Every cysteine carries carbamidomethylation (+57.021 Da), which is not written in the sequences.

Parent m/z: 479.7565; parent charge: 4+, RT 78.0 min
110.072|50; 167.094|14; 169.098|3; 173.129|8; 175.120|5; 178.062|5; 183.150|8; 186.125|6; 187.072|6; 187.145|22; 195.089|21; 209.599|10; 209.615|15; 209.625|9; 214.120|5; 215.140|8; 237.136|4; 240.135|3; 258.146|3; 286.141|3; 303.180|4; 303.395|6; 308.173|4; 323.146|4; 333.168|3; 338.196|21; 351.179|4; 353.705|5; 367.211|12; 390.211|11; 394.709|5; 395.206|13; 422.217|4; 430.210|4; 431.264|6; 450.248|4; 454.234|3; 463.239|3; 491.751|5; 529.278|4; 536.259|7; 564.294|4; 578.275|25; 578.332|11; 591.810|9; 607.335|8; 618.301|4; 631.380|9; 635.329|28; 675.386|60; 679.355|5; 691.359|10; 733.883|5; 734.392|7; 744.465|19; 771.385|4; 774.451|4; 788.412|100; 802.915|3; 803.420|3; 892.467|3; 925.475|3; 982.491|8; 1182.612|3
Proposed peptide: VNVHGGAVSIGHPIGMSGAR
Confidence: confident
Mods: none
Precursor error: +6.4 ppm
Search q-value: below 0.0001
From protein: Acetyl-CoA acetyltransferase 1, isoform A (Acat1, Q9W3N9)
Location: 357-376
Species: Drosophila melanogaster
Peak labels: imm(H) at 110.072; HG-CO internal at 167.094; y1 at 175.120; a2 at 186.125; HG internal at 195.089; b2 at 214.120; VH internal at 237.136; AVS-H2O internal at 240.135; AVS internal at 258.146; y3 at 303.180; IGH internal at 308.173; HGGA internal at 323.146; NVH internal at 351.179; y4 at 390.211; y8^2+ at 394.709; SIGH internal at 395.206; b4 at 450.248; y9-H2O^2+ at 454.234; y9^2+ at 463.239; y10^2+ at 491.751; b6 at 564.294; y6 at 578.275; y12^2+ at 591.810; a7 at 607.335; b7-NH3 at 618.301; b7 at 635.329; y7 at 691.359; y16^2+ at 733.883; b8 at 734.392; y8-NH3 at 771.385; y8 at 788.412; b9-H2O at 803.420; y9 at 925.475; y10 at 982.491; y12 at 1182.612

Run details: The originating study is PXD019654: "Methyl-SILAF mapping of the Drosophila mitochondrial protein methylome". The sample under study is from Drosophila melanogaster. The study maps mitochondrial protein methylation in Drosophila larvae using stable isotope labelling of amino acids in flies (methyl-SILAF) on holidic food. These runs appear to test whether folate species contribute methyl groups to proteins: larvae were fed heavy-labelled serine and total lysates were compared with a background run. Digestion was done with trypsin. Acquired with HCD fragmentation.